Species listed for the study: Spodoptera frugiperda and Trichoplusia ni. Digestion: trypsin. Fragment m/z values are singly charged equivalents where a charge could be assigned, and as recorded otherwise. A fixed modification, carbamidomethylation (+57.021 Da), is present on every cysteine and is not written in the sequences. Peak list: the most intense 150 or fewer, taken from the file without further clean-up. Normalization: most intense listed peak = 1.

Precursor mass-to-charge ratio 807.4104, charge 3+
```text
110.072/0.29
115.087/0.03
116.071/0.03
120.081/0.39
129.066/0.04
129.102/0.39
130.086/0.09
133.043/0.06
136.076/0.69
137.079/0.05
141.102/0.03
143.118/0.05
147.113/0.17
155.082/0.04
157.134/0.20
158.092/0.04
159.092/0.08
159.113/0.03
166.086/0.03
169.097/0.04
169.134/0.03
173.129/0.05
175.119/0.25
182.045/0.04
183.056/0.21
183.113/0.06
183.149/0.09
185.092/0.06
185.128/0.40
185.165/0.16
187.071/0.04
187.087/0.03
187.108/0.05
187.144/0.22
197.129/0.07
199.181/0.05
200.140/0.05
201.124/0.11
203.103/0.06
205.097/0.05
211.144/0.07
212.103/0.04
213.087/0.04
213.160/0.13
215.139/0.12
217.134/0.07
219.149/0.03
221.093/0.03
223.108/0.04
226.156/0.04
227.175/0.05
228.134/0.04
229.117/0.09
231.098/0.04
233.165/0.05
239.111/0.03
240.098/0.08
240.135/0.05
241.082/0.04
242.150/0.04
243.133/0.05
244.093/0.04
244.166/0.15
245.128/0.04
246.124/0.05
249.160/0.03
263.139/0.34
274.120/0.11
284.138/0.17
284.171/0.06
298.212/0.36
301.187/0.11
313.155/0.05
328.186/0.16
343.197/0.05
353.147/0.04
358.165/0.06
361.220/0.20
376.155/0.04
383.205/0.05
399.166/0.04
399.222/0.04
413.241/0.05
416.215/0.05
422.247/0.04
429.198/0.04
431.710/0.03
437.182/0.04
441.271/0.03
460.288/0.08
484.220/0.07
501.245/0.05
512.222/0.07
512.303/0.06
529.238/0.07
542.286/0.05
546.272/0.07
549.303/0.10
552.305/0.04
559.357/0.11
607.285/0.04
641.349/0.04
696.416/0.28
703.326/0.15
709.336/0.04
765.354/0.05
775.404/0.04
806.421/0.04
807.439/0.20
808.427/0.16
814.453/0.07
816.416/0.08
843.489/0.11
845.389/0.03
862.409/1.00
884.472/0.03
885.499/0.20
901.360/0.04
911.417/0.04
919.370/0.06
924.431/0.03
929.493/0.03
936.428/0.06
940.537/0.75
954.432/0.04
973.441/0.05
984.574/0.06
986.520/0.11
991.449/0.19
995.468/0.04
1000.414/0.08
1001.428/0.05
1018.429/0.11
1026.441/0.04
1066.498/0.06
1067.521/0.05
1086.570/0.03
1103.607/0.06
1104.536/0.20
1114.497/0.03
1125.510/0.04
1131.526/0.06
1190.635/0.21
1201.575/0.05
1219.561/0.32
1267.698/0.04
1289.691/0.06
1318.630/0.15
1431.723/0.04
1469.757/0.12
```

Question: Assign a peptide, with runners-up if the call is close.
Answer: DM[Oxidation]IM[Oxidation]HTASVIVSYPFHVVSVR
Chance of being right: 98%
Next best: none close

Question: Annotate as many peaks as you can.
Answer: 940.54 = y8; 136.08 = immonium Y; 120.08 = immonium F; 110.07 = immonium H; 696.42 = y6; 175.12 = y1; 1190.64 = y10; 361.22 = y3; 559.36 = y5; 1018.43 = b9; 843.49 = y7; 460.29 = y4; 1103.61 = y9; 1131.53 = b10; 919.37 = b8; 1289.69 = y11; 137.08 = immonium Y+i; 1067.52 = b10-CH4SO; 413.24 = y7-H2O²⁺; 901.36 = b8-H2O; 954.43 = b9-CH4SO; 158.09 = y1-NH3; 422.25 = y7²⁺; 376.16 = b3; 552.31 = y9²⁺; 1086.57 = y9-NH3

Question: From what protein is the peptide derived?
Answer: Mitochondrial carrier homolog 2 (LOC118272516, A0A2H1W990, Spodoptera frugiperda), residues 130 to 150.

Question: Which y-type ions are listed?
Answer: y1, y3, y4, y5, y6, y7, y8, y9, y10 and y11.

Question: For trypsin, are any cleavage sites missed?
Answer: The peptide contains none.